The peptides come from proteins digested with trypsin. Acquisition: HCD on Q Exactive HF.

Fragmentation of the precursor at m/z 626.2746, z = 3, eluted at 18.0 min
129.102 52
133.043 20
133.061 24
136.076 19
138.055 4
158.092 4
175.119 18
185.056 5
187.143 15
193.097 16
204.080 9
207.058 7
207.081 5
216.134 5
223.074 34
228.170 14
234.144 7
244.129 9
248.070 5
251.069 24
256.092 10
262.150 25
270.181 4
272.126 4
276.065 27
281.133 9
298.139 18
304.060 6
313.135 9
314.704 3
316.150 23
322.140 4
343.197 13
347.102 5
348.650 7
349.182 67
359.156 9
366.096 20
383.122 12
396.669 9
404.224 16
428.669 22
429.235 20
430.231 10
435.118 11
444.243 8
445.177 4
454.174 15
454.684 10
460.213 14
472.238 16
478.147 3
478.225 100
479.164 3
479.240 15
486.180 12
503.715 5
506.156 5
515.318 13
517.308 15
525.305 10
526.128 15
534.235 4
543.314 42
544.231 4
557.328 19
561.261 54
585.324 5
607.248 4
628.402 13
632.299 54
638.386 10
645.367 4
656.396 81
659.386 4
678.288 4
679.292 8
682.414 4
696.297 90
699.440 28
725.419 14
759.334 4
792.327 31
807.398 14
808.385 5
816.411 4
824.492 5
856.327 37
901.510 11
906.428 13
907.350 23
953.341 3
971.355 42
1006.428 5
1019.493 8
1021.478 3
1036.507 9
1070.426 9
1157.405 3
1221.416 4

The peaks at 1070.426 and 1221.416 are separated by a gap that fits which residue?
Between the peaks lies a gap of 150.990, matching cysteine (C) with trioxidation, for which the residue mass is 150.994.

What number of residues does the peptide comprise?
Number of residues: 16.

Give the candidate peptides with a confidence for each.
VKDSLIC(triox)VDC(cam)AM(ox)ESSR - very likely, 90%

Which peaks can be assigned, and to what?
133.043 immonium C(cam), 158.092 y1-17, 175.119 y1, 216.134 KD-28 internal, 223.074 C(triox)V-28 internal, 228.170 b2, 244.129 KD internal, 248.070 DC(cam)-28 internal, 251.069 C(triox)V internal, 262.150 y2, 276.065 DC(cam) internal, 281.133 y5-64^2+, 298.139 DSL-18 internal, 313.135 y5^2+, 316.150 DSL internal, 343.197 b3, 347.102 DC(cam)A internal, 348.650 y6^2+, 349.182 y3, 366.096 C(triox)VD internal, 396.669 y7-64^2+, 428.669 y7^2+, 429.235 DSLI internal, 430.231 b4, 444.243 KDSL internal, 460.213 y4-18, 478.225 y4, 486.180 y8^2+, 515.318 a5, 525.305 b5-18, 526.128 C(triox)VDC(cam) internal, 543.314 b5, 561.261 y5-64, 607.248 y5-18, 628.402 a6, 632.299 y6-64, 638.386 b6-18, 656.396 b6, 678.288 y6-18, 696.297 y6, 792.327 y7-64, 807.398 b7, 856.327 y7, 907.350 y8-64, 953.341 y8-18, 971.355 y8, 1006.428 y9-64, 1021.478 b9, 1070.426 y9, 1221.416 y10

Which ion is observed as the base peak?
That peak, m/z 478.225, is y4: the last 4 residues (ESSR), charge 1+.

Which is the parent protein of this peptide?
Ubl carboxyl-terminal hydrolase 18 (USP18, Q9UMW8), residues 172 to 187.